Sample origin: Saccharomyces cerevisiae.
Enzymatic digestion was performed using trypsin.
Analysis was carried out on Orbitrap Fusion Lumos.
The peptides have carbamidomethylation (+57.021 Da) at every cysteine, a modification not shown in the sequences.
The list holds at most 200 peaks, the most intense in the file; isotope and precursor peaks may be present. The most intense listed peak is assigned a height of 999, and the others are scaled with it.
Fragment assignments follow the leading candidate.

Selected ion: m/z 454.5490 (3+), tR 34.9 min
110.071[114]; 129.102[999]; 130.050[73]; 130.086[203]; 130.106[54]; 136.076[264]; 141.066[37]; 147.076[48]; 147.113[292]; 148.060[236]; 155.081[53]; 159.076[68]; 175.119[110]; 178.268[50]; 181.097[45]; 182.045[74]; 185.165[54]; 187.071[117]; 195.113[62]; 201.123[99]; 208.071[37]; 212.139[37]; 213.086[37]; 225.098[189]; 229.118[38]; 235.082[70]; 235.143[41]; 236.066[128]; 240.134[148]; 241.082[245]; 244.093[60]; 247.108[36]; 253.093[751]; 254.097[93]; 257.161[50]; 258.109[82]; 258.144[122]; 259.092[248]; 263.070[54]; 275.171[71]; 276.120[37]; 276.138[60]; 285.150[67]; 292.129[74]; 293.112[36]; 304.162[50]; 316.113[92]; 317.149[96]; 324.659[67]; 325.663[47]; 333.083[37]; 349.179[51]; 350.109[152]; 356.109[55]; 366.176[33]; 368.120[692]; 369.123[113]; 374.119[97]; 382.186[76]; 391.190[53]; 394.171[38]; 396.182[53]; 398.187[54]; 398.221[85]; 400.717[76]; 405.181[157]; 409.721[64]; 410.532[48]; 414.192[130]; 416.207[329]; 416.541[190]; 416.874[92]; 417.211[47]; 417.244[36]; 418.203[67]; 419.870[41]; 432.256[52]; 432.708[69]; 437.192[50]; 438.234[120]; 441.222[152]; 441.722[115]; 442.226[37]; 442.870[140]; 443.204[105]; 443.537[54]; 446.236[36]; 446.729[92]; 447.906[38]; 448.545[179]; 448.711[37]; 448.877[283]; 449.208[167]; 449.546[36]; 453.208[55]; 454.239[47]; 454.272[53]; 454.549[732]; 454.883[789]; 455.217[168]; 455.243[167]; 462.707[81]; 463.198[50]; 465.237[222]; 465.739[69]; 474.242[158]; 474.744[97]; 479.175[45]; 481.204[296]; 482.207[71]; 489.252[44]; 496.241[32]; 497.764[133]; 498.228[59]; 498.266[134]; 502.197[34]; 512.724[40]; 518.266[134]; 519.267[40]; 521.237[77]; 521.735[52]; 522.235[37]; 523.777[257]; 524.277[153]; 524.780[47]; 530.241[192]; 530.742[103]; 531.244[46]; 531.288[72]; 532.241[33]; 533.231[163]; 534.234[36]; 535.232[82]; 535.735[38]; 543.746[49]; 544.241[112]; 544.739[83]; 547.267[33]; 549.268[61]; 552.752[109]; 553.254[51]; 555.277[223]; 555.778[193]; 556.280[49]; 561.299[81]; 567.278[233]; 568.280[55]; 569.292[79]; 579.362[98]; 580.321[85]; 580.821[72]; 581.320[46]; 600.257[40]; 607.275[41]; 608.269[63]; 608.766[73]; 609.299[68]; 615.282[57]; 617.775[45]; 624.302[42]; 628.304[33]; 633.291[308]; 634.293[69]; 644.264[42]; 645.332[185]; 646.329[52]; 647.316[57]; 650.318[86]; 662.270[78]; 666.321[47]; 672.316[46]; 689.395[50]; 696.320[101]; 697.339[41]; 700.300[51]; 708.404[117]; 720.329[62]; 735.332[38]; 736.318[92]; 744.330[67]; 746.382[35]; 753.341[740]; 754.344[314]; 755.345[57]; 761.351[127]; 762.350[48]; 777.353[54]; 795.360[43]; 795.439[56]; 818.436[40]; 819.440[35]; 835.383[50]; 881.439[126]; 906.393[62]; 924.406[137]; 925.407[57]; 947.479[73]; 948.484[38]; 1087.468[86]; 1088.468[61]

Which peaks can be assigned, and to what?
110.071 [immonium H], 129.102 [y1-H2O], 130.086 [y1-NH3], 130.106 [y1-H2O isotope], 136.076 [immonium Y], 147.113 [y1], 159.076 [int. GE-CO], 187.071 [int. GE], 201.123 [int. DL-CO], 225.098 [a2], 229.118 [int. DL], 235.082 [b2-H2O], 241.082 [int. EE-H2O], 253.093 [b2], 254.097 [b2 isotope], 257.161 [y2-H2O], 258.144 [y2-NH3], 259.092 [int. EE], 275.171 [y2], 292.129 [int. YQ], 293.112 [int. EY], 316.113 [int. GEE], 324.659 [b6-H2O++], 350.109 [b3-H2O], 366.176 [int. HDL], 368.120 [b3], 369.123 [b3 isotope], 398.187 [b7++], 416.207 [y10+++], 416.541 [y10+++ isotope], 416.874 [y10+++ 2nd isotope], 417.211 [y10+++ 3rd isotope], 432.708 [y7-NH3++], 438.234 [y3], 441.222 [y7++], 441.722 [y7++ isotope], 442.226 [y7++ 2nd isotope], 448.545 [precursor-H2O+++], 448.877 [precursor-NH3+++], 449.208 [precursor-NH3+++ isotope], 449.546 [precursor-NH3+++ 2nd isotope], 453.208 [a4], 454.549 [precursor+++], 454.883 [precursor+++ isotope], 455.217 [precursor+++ 2nd isotope], 462.707 [b8++], 463.198 [b4-H2O], 479.175 [int. GEEY], 481.204 [b4], 482.207 [b4 isotope], 489.252 [y8-NH3++], 497.764 [y8++], 498.266 [y8++ isotope], 535.232 [b9-H2O++], 535.735 [b9-H2O++ isotope], 544.241 [b9++], 544.739 [b9++ isotope], 549.268 [y4-H2O], 555.277 [y9++], 555.778 [y9++ isotope], 556.280 [y9++ 2nd isotope], 567.278 [y4], 568.280 [y4 isotope], 608.269 [b10++], 608.766 [b10++ isotope], 609.299 [b5], 666.321 [b6], 696.320 [y5], 735.332 [y6-H2O], 736.318 [y6-NH3], 753.341 [y6], 754.344 [y6 isotope], 755.345 [y6 2nd isotope], 777.353 [b7-H2O], 795.360 [b7], 881.439 [y7], 906.393 [b8-H2O], 924.406 [b8], 925.407 [b8 isotope], 1087.468 [b9], 1088.468 [b9 isotope]

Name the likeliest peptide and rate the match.
DHDLKGEEYQK
Estimated confidence: secure